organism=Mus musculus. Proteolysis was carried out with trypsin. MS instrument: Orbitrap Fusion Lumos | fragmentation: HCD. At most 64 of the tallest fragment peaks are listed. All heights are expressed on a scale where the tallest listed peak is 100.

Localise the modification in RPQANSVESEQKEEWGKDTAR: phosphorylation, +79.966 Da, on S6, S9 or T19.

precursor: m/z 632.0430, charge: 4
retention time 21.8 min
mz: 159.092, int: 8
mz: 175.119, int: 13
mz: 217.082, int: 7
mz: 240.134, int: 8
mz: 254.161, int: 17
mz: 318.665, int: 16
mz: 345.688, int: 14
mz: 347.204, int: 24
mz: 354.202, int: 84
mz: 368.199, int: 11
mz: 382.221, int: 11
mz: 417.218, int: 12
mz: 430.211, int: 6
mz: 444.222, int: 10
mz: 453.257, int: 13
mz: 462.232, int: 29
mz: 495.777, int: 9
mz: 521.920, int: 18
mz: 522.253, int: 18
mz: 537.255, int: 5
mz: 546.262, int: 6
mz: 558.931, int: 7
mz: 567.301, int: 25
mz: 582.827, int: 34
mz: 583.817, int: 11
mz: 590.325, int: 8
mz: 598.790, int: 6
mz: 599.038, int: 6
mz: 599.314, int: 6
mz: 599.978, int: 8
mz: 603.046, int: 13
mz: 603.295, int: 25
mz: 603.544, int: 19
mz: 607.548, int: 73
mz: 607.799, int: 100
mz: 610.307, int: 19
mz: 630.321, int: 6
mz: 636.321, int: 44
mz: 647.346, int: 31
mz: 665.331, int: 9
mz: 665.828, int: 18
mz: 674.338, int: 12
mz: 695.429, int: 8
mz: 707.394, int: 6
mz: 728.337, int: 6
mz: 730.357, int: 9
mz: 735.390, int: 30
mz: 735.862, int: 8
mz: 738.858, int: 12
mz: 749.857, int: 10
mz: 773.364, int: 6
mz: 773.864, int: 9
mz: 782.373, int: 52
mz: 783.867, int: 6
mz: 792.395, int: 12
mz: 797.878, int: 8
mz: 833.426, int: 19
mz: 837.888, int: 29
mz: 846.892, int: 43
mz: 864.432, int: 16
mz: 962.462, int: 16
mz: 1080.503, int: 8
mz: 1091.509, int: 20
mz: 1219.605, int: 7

Result: site S6, RPQANS[+79.9663]VESEQKEEWGKDTAR. When tested against y13^3+ at 521.920, y13^2+ at 782.373 and y14^2+ at 846.892, the placement at S6 holds and the placement at S9 does not. The site that agrees with y6 at 647.346, y13^2+ at 782.373 and y14^2+ at 846.892 is S6 and not T19.

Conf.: 99%
Assigned peaks:
175.12 y1
347.20 y3
462.23 y4
590.33 y5
647.35 y6
833.43 y7
417.22 y7^2+
962.46 y8
1091.51 y9
546.26 y9^2+
1219.61 y10
610.31 y10^2+
674.34 y11^2+
738.86 y12^2+
782.37 y13^2+
521.92 y13^3+
846.89 y14^2+
254.16 b2
382.22 b3
453.26 b4
567.30 b5
444.22 y4-18
630.32 y6-17
537.26 y9-18^2+
665.33 y11-18^2+
665.83 y11-17^2+
773.36 y13-18^2+
773.86 y13-17^2+
837.89 y14-18^2+
636.32 b6-98
318.67 b6-98^2+
735.39 b7-98
368.20 b7-98^2+
864.43 b8-98
1080.50 b10-98
797.88 b14-98^2+
607.55 prec-98^4+
217.08 internal-ES
159.09 immonium W
522.25 y13^3+ iso1
607.80 prec-98^4+ iso1